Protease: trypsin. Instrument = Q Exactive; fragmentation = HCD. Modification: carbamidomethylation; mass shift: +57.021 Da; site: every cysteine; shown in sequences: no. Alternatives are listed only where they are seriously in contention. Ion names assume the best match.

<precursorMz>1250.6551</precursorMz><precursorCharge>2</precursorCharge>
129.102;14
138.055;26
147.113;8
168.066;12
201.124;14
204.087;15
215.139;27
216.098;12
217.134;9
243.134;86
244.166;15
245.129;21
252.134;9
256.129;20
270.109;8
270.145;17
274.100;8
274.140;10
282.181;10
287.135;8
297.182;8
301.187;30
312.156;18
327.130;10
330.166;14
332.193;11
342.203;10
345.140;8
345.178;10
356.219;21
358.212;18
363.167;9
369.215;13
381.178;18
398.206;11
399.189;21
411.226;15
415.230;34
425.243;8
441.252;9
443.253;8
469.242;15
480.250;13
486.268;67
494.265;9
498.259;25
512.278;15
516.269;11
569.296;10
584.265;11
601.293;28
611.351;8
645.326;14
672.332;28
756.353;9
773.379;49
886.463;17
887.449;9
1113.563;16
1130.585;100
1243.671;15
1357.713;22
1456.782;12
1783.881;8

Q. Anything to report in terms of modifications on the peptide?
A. No, none to report.

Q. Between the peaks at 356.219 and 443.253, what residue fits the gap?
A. A difference of 87.034 is observed; it matches serine (S), residue mass 87.032.

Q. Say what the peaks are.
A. 147.11 y1, 244.17 y2, 301.19 y3, 415.23 y4, 486.27 y5, 601.29 y6, 672.33 y7, 773.38 y8, 886.46 y9, 1130.59 y11, 1243.67 y12, 1357.71 y13, 1456.78 y14, 243.13 b2, 356.22 b3, 443.25 b4, 129.10 y1-H2O, 398.21 y4-NH3, 469.24 y5-NH3, 584.27 y6-NH3, 756.35 y8-NH3, 1113.56 y11-NH3, 1783.88 y17-NH3, 425.24 b4-H2O, 512.28 b5-H2O, 215.14 a2, 201.12 internal LS, 216.10 internal NT, 217.13 internal PF-CO, 245.13 internal PF, 256.13 internal SSV-H2O, 274.14 internal SSV, 287.14 internal ANT, 312.16 internal ELS-H2O, 327.13 internal NTE-H2O, 330.17 internal ELS, 345.14 internal NTE, 345.18 internal SSVA, 358.21 internal LPF, 645.33 internal PFITAD

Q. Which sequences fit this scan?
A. IELSSVANTEVNLPFITADANGPK (confidence 99%)

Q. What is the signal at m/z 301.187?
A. That peak, m/z 301.187, is y3: the last 3 residues (GPK), charge 1+.